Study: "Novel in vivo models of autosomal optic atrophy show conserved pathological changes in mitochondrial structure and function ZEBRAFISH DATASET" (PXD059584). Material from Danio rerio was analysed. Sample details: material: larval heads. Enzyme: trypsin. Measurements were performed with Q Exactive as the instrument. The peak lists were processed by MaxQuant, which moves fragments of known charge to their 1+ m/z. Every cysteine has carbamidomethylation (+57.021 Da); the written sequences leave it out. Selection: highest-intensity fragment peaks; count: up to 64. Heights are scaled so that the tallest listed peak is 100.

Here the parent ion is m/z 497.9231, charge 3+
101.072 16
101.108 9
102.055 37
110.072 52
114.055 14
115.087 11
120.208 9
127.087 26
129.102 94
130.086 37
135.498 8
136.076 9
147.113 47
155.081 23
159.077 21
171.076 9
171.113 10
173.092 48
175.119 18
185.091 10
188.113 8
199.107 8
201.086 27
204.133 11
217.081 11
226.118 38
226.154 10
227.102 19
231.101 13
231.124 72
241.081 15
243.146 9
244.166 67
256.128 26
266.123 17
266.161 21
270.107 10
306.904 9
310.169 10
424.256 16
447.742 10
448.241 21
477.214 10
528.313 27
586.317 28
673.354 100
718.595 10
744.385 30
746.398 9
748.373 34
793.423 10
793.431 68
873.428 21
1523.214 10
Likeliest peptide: KHPQQEASGSPTPK, 99%
PTMs: none; Elemental formula: C63H102N20O22; Calculated monoisotopic mass: 1490.7478 Da; Precursor mass error: -0.2 ppm; Matched intensity: 48%; Bond coverage: 7 of 13; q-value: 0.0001; From protein: High mobility group protein HMG-I/HMG-Y (hmga1a, Q6NV11); Location: 27-40; Organism: Danio rerio; Order not shown by the fragments: K1-H2, P3-Q5, G9-T12
Fragment annotation:
imm(Q): 101.072
a1: 101.108
imm(E): 102.055
imm(H): 110.072
y1-H2O: 129.102
y1-NH3: 130.086
y1: 147.113
y2-H2O: 226.154
y2: 244.166
b2: 266.161
b5++: 310.169
y4-H2O: 424.256
y6: 586.317
y7: 673.354
y8: 744.385
b6: 748.373
y9: 873.428